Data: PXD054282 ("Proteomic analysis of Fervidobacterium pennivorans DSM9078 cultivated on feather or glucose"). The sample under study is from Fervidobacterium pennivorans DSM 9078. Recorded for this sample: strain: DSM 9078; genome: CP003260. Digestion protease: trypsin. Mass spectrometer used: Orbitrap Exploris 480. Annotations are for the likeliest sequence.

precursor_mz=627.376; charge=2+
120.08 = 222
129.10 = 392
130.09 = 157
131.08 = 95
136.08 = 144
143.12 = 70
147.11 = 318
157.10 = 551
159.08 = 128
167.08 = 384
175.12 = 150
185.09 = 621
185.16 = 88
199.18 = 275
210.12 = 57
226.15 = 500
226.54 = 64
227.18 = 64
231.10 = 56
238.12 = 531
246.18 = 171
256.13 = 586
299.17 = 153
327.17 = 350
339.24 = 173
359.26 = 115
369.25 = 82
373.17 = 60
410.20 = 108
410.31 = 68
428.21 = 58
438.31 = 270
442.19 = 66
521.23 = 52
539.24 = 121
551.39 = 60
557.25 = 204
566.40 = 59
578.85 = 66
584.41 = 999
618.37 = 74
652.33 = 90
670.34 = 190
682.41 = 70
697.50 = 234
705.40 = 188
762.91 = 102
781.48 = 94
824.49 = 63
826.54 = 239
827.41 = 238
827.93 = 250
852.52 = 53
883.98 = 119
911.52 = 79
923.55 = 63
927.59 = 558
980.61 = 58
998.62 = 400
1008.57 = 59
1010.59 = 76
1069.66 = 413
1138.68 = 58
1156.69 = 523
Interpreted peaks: 147.11 y1 +K, 246.18 y2 +V, 359.26 y3 +L, 584.41 y5 +PK, 697.50 y6 +I, 826.54 y7 +E, 927.59 y8 +T, 998.62 y9 +A, 1069.66 y10 +A, 1156.69 y11 +S, 578.85 y11(2+), 185.09 b2 +PS, 256.13 b3 +A, 327.17 b4 +A, 428.21 b5 +T, 557.25 b6 +E, 670.34 b7 +I, 1008.57 b10 +PKL, 129.10 y1-H2O, 130.09 y1-NH3, 980.61 y9-H2O, 1138.68 y11-H2O, 167.08 b2-H2O, 238.12 b3-H2O, 410.20 b5-H2O, 539.24 b6-H2O, 652.33 b7-H2O, 157.10 a2, 299.17 a4, 618.37 parent-H2O(2+), 131.08 internal SA-CO, 159.08 internal SA, 226.15 internal PK, 231.10 internal TE, 339.24 internal IPK, 373.17 internal AATE, 438.31 internal PKLV
Peptide call: PSAATEIPKLVK (prob. 0.99)
Chemical formula: C57H100N14O17
Theoretical neutral mass: 1252.7391 Da
Intensity explained: 78%
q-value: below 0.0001
Protein: ABC-type dipeptide transport system, periplasmic component (Ferpe_1462, H9UDD8)
Residues: 68-79
Taxon: Fervidobacterium pennivorans
Measured neutral mass: 1252.737 Da
Peptide ends: one end was not made by the enzyme